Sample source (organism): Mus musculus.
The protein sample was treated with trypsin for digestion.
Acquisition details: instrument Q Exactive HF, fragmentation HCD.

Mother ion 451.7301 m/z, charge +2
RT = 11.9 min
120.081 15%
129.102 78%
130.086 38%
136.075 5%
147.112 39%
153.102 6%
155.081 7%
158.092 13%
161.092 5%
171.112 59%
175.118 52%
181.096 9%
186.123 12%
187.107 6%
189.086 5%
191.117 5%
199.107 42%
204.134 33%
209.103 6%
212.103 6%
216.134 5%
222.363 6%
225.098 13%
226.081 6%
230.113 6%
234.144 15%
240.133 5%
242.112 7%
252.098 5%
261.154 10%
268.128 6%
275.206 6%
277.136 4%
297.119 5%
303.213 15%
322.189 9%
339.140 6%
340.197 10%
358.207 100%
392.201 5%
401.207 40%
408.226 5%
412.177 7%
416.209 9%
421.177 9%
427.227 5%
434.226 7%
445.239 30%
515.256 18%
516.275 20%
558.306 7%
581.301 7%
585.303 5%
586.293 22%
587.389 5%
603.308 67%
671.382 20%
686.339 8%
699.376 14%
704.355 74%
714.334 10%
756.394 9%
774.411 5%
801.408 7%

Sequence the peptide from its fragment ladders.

The neutral mass calculated from the precursor m/z 451.7301 and charge 2+ is 901.446 Da.

y series, C-terminal end first, starting from the mass of water plus a proton (19.018):
y1 147.112: +128.094 = K
y2 204.134: +57.022 = G
y3 261.154: +57.020 = G
y4 358.207: +97.053 = P
y5 445.239: +87.032 = S
y6 516.275: +71.036 = A
y7 603.308: +87.033 = S
y8 704.355: +101.047 = T
y9 801.408: +97.053 = P
Subtract the last y ion from the whole peptide (MH+): 101.04 = T

Record: peptide TPTSASPGGK, matched; mass 901.451 Da, calculated.

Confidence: 99%
Peaks accounted for:
- y1, 147.11
- y2, 204.13
- y3, 261.15
- y4, 358.21
- y5, 445.24
- y6, 516.28
- y7, 603.31
- y8, 704.36
- y9, 801.41
- y9++, 401.21
- b2, 199.11
- y1-H2O, 129.10
- y1-NH3, 130.09
- y2-H2O, 186.12
- y2-NH3, 187.11
- y4-H2O, 340.20
- y5-H2O, 427.23
- y7-H2O, 585.30
- y8-H2O, 686.34
- y9-H2O++, 392.20
- b2-H2O, 181.10
- a2, 171.11
- internal PG, 155.08
- internal TS-CO, 161.09
- internal TS, 189.09
- internal PGG, 212.10
- internal SPG, 242.11